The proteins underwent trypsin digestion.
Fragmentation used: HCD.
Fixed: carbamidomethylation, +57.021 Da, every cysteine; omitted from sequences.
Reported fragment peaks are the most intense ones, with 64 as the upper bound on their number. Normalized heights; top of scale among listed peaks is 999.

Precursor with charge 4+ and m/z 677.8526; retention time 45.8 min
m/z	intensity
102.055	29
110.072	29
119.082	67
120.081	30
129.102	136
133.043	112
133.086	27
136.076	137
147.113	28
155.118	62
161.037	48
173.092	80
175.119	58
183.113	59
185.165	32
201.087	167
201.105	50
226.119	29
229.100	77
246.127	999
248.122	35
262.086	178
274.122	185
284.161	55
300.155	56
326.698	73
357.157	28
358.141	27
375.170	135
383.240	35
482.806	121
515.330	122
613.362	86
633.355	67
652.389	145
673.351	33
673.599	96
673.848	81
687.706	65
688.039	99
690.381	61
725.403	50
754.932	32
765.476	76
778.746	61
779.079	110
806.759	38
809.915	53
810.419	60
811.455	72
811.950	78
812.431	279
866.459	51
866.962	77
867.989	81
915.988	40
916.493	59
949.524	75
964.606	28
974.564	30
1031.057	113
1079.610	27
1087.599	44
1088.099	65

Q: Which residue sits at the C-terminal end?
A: Arginine [R].

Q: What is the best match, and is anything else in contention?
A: CITCIYYLNKNWDAKLHGGILR
Estimated confidence: 0.99
Other possibilities: nothing close

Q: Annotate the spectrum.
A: immonium H 110.072, a1 133.043, immonium Y 136.076, y1 175.119, a2 246.127, internal TC 262.086, b2 274.122, y6^2 326.698, b3-H2O 357.157, b3 375.170, y7^2 383.240, y9^2 482.806, y5 515.330, y11^2 633.355, y6 652.389, parent-H2O^4 673.351, parent-NH3^4 673.599, parent-NH3^4 M+1 673.848, y17^3 687.706, y17^3 M+1 688.039, y12^2 690.381, y18^3 725.403, y7 765.476, y19^3 778.746, y19^3 M+1 779.079, y14^2 811.455, y14^2 M+1 811.950, y20^3 812.431, y15^2 867.989, y16^2 949.524, y9 964.606, y17^2 1031.057, y18^2 1087.599, y18^2 M+1 1088.099

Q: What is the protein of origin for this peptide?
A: Prolyl hydroxylase EGLN3 (EGLN3, Q9H6Z9), residues 145 to 166.

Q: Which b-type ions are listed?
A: b2 and b3.

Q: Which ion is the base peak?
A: The peak at m/z 246.127 is assigned to a2, which represents the first 2 residues (CI), charge 1+, minus CO.